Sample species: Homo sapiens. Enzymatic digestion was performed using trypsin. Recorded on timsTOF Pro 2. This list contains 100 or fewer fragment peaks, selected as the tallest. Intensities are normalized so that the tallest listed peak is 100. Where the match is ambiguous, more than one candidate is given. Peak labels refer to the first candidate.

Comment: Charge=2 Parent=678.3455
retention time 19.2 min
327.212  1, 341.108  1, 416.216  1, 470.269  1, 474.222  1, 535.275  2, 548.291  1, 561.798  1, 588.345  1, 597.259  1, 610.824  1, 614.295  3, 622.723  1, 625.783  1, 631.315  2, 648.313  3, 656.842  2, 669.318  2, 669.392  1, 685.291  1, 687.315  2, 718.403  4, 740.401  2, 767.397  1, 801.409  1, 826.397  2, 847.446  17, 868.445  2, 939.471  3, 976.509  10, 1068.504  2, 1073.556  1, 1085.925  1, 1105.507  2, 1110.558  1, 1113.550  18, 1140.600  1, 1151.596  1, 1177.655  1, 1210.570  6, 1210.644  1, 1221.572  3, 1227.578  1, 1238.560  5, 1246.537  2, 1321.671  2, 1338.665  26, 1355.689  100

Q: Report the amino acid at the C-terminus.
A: Arginine, R.

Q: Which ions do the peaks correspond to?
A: 614.295: y10++, 718.403: y6, 847.446: y7, 976.509: y8, 1068.504: b9, 1113.550: y9, 1210.570: y10-NH3, 1227.578: y10, 1355.689: prec

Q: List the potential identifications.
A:
  KNHEEEISTLR | 99%

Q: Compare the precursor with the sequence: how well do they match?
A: Theoretical m/z = 678.3493, thus error = -5.6 ppm.

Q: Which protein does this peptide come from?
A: Keratin, type I cytoskeletal 19 (KRT19, P08727), residues 216 to 226.